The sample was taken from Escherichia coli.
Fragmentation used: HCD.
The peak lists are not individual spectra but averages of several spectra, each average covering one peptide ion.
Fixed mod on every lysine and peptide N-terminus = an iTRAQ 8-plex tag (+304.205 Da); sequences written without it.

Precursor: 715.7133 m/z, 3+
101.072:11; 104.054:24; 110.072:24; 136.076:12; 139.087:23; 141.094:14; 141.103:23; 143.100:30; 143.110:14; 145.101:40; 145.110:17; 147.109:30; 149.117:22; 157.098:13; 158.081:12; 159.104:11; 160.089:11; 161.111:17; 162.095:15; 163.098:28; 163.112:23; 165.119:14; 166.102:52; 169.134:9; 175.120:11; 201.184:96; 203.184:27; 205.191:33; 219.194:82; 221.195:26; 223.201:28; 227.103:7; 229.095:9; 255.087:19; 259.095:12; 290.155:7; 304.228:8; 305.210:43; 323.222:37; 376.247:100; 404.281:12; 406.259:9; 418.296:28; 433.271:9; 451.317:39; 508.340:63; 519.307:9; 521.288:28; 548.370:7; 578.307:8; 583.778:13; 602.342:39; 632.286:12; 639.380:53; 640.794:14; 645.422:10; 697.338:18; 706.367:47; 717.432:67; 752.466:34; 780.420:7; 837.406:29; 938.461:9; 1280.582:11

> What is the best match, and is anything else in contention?
#1 TDGQMTNNNLLMGK (prob. 0.99)

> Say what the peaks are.
m/z 101.072: imm(Q)
m/z 104.054: imm(M)
m/z 305.210: intact tag
m/z 406.259: b1
m/z 451.317: y1
m/z 508.340: y2
m/z 521.288: b2
m/z 578.307: b3
m/z 639.380: y3
m/z 706.367: b4
m/z 752.466: y4
m/z 837.406: b5
m/z 938.461: b6
m/z 1280.582: b9

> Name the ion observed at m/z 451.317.
m/z 451.317 represents y1, namely the last residue (K), charge 1+.

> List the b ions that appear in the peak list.
b1, b2, b3, b4, b5, b6 and b9.

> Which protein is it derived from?
Iron-sulfur cluster assembly protein SufD (sufD, P77689), residues 326 to 339.

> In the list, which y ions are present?
y1, y2, y3 and y4.